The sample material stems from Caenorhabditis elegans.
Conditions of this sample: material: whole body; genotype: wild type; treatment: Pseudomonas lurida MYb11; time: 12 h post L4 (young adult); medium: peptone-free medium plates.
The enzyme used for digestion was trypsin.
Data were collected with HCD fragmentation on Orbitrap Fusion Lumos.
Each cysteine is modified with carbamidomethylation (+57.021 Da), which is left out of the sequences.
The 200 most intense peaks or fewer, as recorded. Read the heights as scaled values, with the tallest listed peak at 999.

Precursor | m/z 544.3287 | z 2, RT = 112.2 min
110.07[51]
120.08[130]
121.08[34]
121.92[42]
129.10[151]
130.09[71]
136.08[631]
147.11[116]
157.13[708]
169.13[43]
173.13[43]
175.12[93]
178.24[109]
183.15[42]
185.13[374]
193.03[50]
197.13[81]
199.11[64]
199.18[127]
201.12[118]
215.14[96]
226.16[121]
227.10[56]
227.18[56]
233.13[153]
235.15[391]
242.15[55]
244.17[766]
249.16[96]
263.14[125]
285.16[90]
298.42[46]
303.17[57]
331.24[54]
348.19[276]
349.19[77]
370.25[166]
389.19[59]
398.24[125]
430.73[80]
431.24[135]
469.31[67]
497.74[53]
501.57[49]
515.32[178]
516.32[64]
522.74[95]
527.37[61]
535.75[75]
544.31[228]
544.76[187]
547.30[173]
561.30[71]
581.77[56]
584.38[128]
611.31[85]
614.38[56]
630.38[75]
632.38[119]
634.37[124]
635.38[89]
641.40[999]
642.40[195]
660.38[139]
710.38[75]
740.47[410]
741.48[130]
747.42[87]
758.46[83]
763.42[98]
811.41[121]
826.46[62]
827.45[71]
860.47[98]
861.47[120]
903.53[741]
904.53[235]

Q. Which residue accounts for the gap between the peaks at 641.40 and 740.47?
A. Peak-to-peak difference 99.07; matches valine (V), residue mass 99.07.

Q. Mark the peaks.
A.
147.11  y1 +K
244.17  y2 +P
584.38  y6
641.40  y7 +G
740.47  y8 +V
903.53  y9 +Y
185.13  b2 +AI
348.19  b3 +Y
561.30  b6 +VGG
129.10  y1-H2O
130.09  y1-NH3
226.16  y2-H2O
157.13  a2
235.15  internal YV-CO
263.14  internal YV
285.16  internal GGLG
136.08  Y immonium
349.19  b3 iso1
642.40  y7 iso1
741.48  y8 iso1
904.53  y9 iso1

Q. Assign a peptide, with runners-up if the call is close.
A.
1. AIYVGGLGIPK	0.99